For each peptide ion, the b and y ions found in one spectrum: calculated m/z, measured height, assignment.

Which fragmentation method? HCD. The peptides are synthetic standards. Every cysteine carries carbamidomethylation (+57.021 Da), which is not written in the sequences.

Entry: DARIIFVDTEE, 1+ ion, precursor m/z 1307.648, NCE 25
343.172 | 4% (b3)
456.257 | 2% (b4)
569.341 | 3% (b5)
716.409 | 2% (b6)
739.314 | 2% (y6)
815.477 | 9% (b7)
852.399 | 1% (y7)
930.504 | 100% (b8)
1031.552 | 3% (b9)
1121.584 | 2% (y9)
1160.595 | 16% (b10)
1192.621 | 63% (y10)

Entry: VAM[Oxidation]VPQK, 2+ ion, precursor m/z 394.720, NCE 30
147.113 | 9% (y1)
171.113 | 21% (b2)
275.171 | 5% (y2)
318.148 | 18% (b3)
345.186 | 8% (y6(2+))
372.224 | 100% (y3)
417.217 | 3% (b4)
471.293 | 23% (y4)
514.269 | 2% (b5)
618.328 | 36% (y5)
689.365 | 62% (y6)

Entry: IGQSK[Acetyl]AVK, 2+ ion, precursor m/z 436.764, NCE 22
147.113 | 16% (y1)
171.113 | 22% (b2)
246.181 | 5% (y2)
299.171 | 10% (b3)
317.218 | 6% (y3)
351.711 | 27% (y6(2+))
380.222 | 6% (y7(2+))
386.203 | 2% (b4)
487.324 | 6% (y4)
556.309 | 2% (b5)
574.356 | 33% (y5)
627.346 | 3% (b6)
702.414 | 32% (y6)
726.414 | 6% (b7)
759.436 | 100% (y7)

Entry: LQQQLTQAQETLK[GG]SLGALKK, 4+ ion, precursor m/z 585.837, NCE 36
147.113 | 31% (y1)
242.150 | 72% (b2)
275.208 | 39% (y2)
370.208 | 34% (b3)
388.292 | 15% (y3)
459.329 | 15% (y4)
479.806 | 20% (y8(2+))
498.267 | 75% (b4)
516.350 | 79% (y5)
536.348 | 12% (y9(2+))
586.872 | 24% (y10(2+))
611.351 | 35% (b5)
629.434 | 28% (y6)
651.393 | 20% (y11(2+))
712.399 | 7% (b6)
715.422 | 15% (y12(2+))
716.466 | 100% (y7)
750.941 | 43% (y13(2+))
814.970 | 6% (y14(2+))
840.457 | 7% (b7)
865.494 | 6% (y15(2+))
958.604 | 51% (y8)
1071.688 | 21% (y9)
1172.736 | 27% (y10)
1301.779 | 21% (y11)

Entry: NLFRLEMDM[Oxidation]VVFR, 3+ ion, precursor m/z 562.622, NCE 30
175.119 | 11% (y1)
228.134 | 13% (b2)
322.187 | 17% (y2)
334.183 | 4% (y5(2+))
375.203 | 3% (b3)
391.697 | 1% (y6(2+))
421.256 | 42% (y3)
457.217 | 1% (y7(2+))
510.253 | 1% (b8(2+))
520.324 | 33% (y4)
531.304 | 4% (b4)
644.388 | 1% (b5)
656.331 | 8% (y10(2+))
667.360 | 12% (y5)
729.865 | 100% (y11(2+))
773.430 | 14% (b6)
782.387 | 12% (y6)
786.407 | 9% (y12(2+))
904.471 | 4% (b7)
913.427 | 5% (y7)
1019.498 | 12% (b8)
1166.533 | 5% (b9)